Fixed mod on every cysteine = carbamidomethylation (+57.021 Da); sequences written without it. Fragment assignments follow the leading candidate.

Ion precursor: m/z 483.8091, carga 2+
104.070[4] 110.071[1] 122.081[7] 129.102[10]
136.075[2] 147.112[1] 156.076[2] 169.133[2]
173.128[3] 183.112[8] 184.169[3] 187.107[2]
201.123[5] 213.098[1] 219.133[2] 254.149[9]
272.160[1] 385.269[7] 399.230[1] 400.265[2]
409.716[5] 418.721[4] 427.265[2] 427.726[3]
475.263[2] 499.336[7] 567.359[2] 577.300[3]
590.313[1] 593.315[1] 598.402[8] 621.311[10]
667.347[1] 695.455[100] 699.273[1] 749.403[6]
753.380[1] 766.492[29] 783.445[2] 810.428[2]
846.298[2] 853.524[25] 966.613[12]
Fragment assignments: y1 147.112; y3 400.265; y4 499.336; y5 598.402; y6 695.455; y7 766.492; y8 853.524; y8²⁺ 427.265; b2 201.123; b3 272.160; y1-H2O 129.102; b2-H2O 183.112; b3-H2O 254.149; a2 173.128; parent 966.613
What it could be:
- ISAPVVRPK [0.99]
Modified residues: none | Chemical formula: C44H79N13O11 | Calculated monoisotopic mass: 965.6022 Da | Mass error: +1.5 ppm | Share of listed intensity explained: 73% | Backbone bonds with an ion: 7 of 8 | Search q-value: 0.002 | Protein: Protein Mdm4 (MDM4, O15151) | Species: Homo sapiens | Measured neutral mass: 965.604 Da

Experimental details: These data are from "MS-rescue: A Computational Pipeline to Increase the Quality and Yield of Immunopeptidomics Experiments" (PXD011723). Source species: Homo sapiens. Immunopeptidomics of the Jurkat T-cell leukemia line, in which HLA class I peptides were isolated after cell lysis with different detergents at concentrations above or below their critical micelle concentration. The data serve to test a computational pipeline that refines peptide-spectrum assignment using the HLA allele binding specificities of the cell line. The samples were not digested with a protease. Tandem mass spectra were obtained on Orbitrap Fusion Lumos.